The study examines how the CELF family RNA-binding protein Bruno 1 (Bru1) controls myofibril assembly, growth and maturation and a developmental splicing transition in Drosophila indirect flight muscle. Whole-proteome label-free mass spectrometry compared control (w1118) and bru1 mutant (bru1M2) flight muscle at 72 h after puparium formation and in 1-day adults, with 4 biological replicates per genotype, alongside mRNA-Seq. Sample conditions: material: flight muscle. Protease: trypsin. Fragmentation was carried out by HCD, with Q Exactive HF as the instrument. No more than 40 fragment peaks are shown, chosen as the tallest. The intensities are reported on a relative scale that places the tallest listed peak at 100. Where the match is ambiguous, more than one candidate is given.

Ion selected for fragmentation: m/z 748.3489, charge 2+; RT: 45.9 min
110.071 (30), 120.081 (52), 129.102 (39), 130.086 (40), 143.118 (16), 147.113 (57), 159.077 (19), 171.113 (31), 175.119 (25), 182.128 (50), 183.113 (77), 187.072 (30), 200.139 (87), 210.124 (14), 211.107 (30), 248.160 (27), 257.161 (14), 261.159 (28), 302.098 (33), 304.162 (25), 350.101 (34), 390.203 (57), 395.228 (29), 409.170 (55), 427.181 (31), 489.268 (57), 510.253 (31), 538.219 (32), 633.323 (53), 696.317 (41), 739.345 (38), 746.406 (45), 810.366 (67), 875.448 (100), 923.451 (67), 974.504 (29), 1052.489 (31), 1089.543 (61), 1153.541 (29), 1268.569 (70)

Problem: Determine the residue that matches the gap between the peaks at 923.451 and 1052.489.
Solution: The two peaks differ by 129.038; this matches glutamate (E), residue mass 129.043.

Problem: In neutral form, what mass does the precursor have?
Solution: Result 1494.683 Da; calc: (m/z − 1.00728) × 2.

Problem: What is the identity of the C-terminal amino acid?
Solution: Lysine (K)

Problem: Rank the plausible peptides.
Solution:
#1 QVDTEINGEDFTK (confident, 99%)

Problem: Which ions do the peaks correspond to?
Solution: 120.081: imm. F, 129.102: y1-18, 130.086: y1-17, 147.113: y1, 159.077: internal GE-28, 187.072: internal GE, 200.139: a2, 210.124: b2-18, 211.107: b2-17, 248.160: y2, 302.098: internal GED, 395.228: y3, 427.181: b4-17, 510.253: y4, 696.317: y6, 739.345: precursor-18^2, 810.366: y7, 923.451: y8, 1052.489: y9, 1153.541: y10, 1268.569: y11

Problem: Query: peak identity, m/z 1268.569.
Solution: The identity of the m/z 1268.569 peak is y11: the last 11 residues (DTEINGEDFTK), charge 1+.

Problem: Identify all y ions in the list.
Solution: y1, y2, y3, y4, y6, y7, y8, y9, y10 and y11.

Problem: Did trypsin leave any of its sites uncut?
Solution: There are none.

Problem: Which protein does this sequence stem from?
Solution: RNA-binding protein squid (sqd, Q08473), residues 6 to 18.